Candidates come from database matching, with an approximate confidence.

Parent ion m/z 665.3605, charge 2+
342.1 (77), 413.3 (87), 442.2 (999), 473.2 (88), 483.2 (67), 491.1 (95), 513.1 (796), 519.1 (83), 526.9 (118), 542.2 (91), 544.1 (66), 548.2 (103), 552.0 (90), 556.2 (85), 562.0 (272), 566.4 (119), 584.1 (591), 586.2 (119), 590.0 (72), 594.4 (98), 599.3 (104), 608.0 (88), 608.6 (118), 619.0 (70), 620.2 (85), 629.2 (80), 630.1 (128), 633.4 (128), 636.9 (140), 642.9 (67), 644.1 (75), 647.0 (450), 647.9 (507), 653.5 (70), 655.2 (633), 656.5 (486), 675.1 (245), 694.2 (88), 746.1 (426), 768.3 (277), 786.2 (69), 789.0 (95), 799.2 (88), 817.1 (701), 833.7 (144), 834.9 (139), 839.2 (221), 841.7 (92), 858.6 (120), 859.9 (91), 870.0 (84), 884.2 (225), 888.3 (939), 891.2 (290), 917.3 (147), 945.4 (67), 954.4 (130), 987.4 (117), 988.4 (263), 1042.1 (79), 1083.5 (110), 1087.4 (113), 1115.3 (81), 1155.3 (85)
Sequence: FVEDAIAAAPGLR
Posterior probability: 99%
Mods: none
Elemental formula: C60H96N16O18
Precursor error: -1.8 ppm
Intensity explained: 57%
Peak identities:
342.1 77 ?
413.3 87 ?
442.2 999 y4
473.2 88 ?
483.2 67 ?
491.1 95 b4
513.1 796 y5
519.1 83 ?
526.9 118 ?
542.2 91 y11^2
544.1 66 b5-H2O
548.2 103 ?
552.0 90 ?
556.2 85 ?
562.0 272 b5
566.4 119 ?
584.1 591 y6
586.2 119 ?
590.0 72 ?
594.4 98 ?
599.3 104 ?
608.0 88 ?
608.6 118 ?
619.0 70 ?
620.2 85 ?
629.2 80 ?
630.1 128 ?
633.4 128 ?
636.9 140 ?
642.9 67 ?
644.1 75 ?
647.0 450 ?
647.9 507 ?
653.5 70 ?
655.2 633 y7
656.5 486 p-H2O^2
675.1 245 b6
694.2 88 ?
746.1 426 b7
768.3 277 y8
786.2 69 ?
789.0 95 ?
799.2 88 b8-H2O
817.1 701 b8
833.7 144 ?
834.9 139 ?
839.2 221 y9
841.7 92 ?
858.6 120 ?
859.9 91 ?
870.0 84 ?
884.2 225 ?
888.3 939 b9
891.2 290 ?
917.3 147 ?
945.4 67 ?
954.4 130 y10
987.4 117 ?
988.4 263 ?
1042.1 79 b11
1083.5 110 y11
1087.4 113 ?
1115.3 81 ?
1155.3 85 b12

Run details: The proteins underwent trypsin digestion. Mass spectrometer: Orbitrap Fusion Lumos. Fragmentation method: CID. Fragments were measured at unit resolution, so match them within 0.5 m/z.